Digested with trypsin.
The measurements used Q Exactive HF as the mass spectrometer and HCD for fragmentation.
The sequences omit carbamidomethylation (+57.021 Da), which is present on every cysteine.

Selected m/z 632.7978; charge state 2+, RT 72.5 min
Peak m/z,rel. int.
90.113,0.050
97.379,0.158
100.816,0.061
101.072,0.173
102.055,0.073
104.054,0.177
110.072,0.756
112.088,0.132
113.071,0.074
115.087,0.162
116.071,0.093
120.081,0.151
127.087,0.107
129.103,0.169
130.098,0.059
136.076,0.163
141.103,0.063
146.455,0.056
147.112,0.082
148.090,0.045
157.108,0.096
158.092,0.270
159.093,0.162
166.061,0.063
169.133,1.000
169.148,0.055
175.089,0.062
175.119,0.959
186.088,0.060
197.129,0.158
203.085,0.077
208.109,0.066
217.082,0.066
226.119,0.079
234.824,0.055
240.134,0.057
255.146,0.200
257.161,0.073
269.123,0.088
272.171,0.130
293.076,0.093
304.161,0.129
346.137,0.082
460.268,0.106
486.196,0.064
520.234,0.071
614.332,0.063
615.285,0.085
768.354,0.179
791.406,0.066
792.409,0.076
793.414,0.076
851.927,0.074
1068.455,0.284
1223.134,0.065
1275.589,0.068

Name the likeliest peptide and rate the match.
PVGQDTFSEER (99%)

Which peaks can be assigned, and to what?
175.12 y1 +R, 304.16 y2 +E, 520.23 y4 +SE, 768.35 y6 +TF, 1068.46 y9 +GQD, 197.13 b2 +PV, 157.11 y1-H2O, 158.09 y1-NH3, 169.13 a2, 101.07 imm. Q, 102.06 imm. E, 112.09 imm. R-NH3, 120.08 imm. F

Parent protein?
Trichohyalin-plectin-homology domain-containing protein (CHLRE_02g078550v5, A0A2K3E0E3), residues 21 to 31.